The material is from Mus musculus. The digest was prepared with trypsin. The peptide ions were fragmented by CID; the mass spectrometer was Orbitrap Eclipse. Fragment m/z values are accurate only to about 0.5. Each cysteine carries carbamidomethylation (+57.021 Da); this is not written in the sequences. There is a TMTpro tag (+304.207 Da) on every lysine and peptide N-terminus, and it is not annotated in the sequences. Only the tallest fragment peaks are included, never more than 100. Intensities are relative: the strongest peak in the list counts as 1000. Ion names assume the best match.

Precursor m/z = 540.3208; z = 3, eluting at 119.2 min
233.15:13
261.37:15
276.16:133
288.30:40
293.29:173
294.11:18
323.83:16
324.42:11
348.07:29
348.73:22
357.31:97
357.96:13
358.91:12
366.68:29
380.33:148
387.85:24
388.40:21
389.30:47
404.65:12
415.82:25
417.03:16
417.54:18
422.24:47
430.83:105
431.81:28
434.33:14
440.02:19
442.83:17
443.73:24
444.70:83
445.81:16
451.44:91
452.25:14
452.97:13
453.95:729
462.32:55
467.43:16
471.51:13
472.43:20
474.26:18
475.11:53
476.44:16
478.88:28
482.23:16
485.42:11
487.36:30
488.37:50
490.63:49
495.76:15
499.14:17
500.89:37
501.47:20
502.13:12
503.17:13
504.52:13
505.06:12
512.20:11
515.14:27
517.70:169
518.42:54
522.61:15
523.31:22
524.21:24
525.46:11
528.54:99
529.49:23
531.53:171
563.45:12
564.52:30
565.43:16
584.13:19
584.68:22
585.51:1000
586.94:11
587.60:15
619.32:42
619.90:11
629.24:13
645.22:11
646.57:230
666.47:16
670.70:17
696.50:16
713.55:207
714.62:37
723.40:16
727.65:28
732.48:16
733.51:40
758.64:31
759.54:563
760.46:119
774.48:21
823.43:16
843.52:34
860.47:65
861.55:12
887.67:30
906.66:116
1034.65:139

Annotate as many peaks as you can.
* 288.30 = y2
* 488.37 = y4
* 585.51 = y5
* 293.29 = y5++
* 713.55 = y6
* 357.31 = y6++
* 860.47 = y7
* 430.83 = y7++
* 487.36 = y8++
* 646.57 = b3
* 759.54 = b4
* 380.33 = b4++
* 906.66 = b5
* 453.95 = b5++
* 1034.65 = b6
* 517.70 = b2 or b6++
* 714.62 = y6 isotope
* 760.46 = b4 isotope
* 861.55 = y7 isotope

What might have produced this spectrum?
VLELFQPAELR (0.99)

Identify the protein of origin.
Hect domain and RLD 3 (Herc3, A6H6S0), residues 921 to 931; the same sequence is also encoded elsewhere (other genes: 1).

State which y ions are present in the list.
y2, y4, y5, y6, y7 and y8.

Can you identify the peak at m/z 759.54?
At m/z 759.54: b4, corresponding to the first 4 residues (VLEL), charge 1+.

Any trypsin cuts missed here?
No.